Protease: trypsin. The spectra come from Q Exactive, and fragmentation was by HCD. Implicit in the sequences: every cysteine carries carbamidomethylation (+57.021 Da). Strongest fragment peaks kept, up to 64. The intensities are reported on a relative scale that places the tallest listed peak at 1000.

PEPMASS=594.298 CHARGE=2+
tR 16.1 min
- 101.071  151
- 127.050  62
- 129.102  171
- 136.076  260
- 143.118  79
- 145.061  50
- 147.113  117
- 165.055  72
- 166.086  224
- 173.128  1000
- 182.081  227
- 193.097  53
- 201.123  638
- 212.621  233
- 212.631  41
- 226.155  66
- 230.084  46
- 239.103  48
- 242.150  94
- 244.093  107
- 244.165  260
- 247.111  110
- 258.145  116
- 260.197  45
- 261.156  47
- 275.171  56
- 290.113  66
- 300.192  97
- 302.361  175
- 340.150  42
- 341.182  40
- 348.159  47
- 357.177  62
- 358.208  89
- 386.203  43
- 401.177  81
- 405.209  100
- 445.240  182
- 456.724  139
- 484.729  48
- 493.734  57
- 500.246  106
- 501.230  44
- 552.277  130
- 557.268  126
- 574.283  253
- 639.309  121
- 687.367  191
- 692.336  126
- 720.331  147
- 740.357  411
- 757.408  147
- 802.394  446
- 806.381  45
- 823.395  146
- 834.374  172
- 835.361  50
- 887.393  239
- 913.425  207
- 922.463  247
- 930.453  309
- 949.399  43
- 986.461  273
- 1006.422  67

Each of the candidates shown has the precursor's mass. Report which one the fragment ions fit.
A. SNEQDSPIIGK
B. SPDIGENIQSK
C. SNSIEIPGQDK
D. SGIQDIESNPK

Choice D, SGIQDIESNPK. b and y ions with a match: 1 for A, 1 for B, 1 for C and 12 for D.

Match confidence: near certain
Fragment ions: y7 at 802.394, y8 at 930.453, y2 at 244.165, y5 at 574.283, y8-NH3 at 913.425, y6 at 687.367, y4 at 445.240, y1-H2O at 129.102, imm. Q at 101.071, y8-H2O^2 at 456.724, y1 at 147.113, b3 at 258.145, y3 at 358.208, y2-H2O at 226.155, b2-H2O at 127.050, int IQD at 357.177, b2 at 145.061, b5 at 501.230, b4 at 386.203, y3-NH3 at 341.182